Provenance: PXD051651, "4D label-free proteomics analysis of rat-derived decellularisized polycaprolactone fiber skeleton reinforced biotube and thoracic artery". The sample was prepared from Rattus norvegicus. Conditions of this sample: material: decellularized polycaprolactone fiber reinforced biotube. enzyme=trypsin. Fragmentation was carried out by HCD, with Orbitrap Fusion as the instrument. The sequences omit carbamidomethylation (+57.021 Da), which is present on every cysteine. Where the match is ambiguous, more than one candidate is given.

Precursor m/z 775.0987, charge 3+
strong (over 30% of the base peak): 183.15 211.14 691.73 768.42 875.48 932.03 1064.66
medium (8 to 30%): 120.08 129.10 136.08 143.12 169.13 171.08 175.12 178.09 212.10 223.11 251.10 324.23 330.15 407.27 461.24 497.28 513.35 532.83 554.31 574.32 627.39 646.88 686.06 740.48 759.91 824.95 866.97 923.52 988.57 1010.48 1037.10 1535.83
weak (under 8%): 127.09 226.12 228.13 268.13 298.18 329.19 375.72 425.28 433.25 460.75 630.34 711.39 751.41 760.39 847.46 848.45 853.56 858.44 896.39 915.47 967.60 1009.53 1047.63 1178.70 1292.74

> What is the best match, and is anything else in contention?
YSPLITINENNPNLINPIKR (almost certain)

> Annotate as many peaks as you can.
- 136.08: imm Y
- 175.12: y1
- 183.15: PL-CO internal
- 211.14: PL internal
- 212.10: NP internal
- 223.11: a2
- 228.13: IN internal
- 251.10: b2
- 298.18: SPL internal
- 324.23: PLI internal
- 330.15: b3-H2O
- 425.28: PLIT internal
- 433.25: a4
- 461.24: b4
- 513.35: y4
- 532.83: y9++
- 627.39: y5
- 691.73: y18+++
- 711.39: y12++
- 740.48: y6
- 759.91: y13-NH3++
- 768.42: y13++
- 824.95: y14++
- 853.56: y7
- 866.97: y15-NH3++
- 875.48: y15++
- 923.52: y16-NH3++
- 932.03: y16++
- 967.60: y8
- 988.57: y17++
- 1037.10: y18++
- 1047.63: y9-NH3
- 1064.66: y9
- 1178.70: y10
- 1292.74: y11
- 1535.83: y13